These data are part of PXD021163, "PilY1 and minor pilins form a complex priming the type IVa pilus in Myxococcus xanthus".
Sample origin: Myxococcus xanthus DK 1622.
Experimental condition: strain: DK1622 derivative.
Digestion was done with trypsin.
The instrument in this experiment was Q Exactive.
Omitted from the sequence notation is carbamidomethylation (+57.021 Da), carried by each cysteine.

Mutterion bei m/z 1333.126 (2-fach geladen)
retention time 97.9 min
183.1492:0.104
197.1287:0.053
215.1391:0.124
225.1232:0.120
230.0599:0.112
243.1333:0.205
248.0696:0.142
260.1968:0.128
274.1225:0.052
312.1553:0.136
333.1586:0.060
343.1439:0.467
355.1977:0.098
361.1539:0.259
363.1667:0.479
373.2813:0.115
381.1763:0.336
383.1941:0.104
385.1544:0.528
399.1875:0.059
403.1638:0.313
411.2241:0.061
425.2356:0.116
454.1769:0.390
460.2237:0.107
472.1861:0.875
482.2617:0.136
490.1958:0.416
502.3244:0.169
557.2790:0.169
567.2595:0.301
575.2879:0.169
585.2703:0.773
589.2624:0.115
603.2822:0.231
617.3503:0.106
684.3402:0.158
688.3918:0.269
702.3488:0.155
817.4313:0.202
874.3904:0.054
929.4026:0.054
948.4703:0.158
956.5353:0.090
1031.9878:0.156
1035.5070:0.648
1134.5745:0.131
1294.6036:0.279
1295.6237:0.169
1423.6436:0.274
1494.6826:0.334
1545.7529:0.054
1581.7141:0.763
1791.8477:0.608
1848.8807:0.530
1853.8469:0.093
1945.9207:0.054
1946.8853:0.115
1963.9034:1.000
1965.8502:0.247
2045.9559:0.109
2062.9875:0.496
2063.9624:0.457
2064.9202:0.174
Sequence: EICSIVDGPISAECVSMEADELIK
Reliability: 99%
Chemical formula: C111H185N27O42S3 | Intensity explained: 76% | Bonds covered: 20 of 23 | Protein match: Probable transaldolase (tal, Q1CZW4) | Taxon: Myxococcus xanthus | Measured neutral mass: 2664.237 Da | Residues the ladder does not order: E1-I2, P9-I10, I23-K24
Annotated peaks:
1963.9034	y18
472.1861	b4-H2O
585.2703	b5-H2O
1581.7141	y14
1035.5070	y9
1791.8477	y16
1848.8807	y17
385.1544	b3-H2O
2062.9875	y19
343.1439	internal-ICS-H2O
490.1958	b4
1494.6826	y13
403.1638	b3
1294.6036	y11
1423.6436	y12
688.3918	y6
361.1539	internal-ICS
603.2822	b5
243.1333	b2
817.4313	y7
502.3244	y4
575.2879	a5
684.3402	b6-H2O
948.4703	y8
1031.9878	y19 2+
702.3488	b6
248.0696	internal-CS
1134.5745	y10
260.1968	y2
215.1391	a2
225.1232	b2-H2O
373.2813	y3
1946.8853	y18-NH3
230.0599	internal-CS-H2O
2045.9559	y19-NH3
460.2237	internal-CSIV
617.3503	y5
383.1941	internal-DGPI
355.1977	internal-GPIS
874.3904	b8
274.1225	internal-IC